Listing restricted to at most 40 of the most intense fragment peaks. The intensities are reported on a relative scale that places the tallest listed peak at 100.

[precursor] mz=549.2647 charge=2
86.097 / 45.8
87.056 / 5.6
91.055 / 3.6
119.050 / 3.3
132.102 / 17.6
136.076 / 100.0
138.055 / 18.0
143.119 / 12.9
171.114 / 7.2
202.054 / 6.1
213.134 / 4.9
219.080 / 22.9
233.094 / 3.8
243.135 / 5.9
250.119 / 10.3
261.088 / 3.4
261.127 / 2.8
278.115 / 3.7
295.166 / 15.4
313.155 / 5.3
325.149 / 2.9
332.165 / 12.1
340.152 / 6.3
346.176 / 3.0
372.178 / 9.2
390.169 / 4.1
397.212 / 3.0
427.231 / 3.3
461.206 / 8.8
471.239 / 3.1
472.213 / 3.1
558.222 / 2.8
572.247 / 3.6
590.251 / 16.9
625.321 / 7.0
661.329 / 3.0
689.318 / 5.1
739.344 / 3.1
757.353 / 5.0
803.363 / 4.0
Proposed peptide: AM(+15.99)LEEVNYI
Posterior probability: 0.99
Mods: oxidation on M2
Precursor error: +3.4 ppm
Share of listed intensity explained: 74%
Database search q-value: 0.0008
Neutral mass: 1096.515 Da
Fragment ions: {"132.10": "y1", "295.17": "y2", "219.08": "b2", "332.17": "b3", "461.21": "b4", "590.25": "b5", "689.32": "b6", "803.36": "b7", "397.21": "b4-CH4SO", "625.32": "b6-CH4SO", "661.33": "a6", "243.14": "internal LE", "250.12": "internal NY-CO", "261.13": "internal M(+15.99)L", "278.12": "internal NY", "372.18": "internal LEE", "390.17": "internal M(+15.99)LE", "86.10": "L/I immonium", "87.06": "N immonium", "136.08": "Y immonium"}

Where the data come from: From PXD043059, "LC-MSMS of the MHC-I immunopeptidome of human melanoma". The biological material was derived from Homo sapiens. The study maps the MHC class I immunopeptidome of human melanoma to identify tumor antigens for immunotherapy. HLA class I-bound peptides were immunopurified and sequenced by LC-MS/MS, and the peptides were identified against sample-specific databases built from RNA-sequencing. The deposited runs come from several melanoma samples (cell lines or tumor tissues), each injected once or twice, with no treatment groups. Conditions of this sample: extract: MHC class I immunoprecipitated peptides. Data were acquired on peptides that had not been treated with a protease. Source instrument: orbitrap.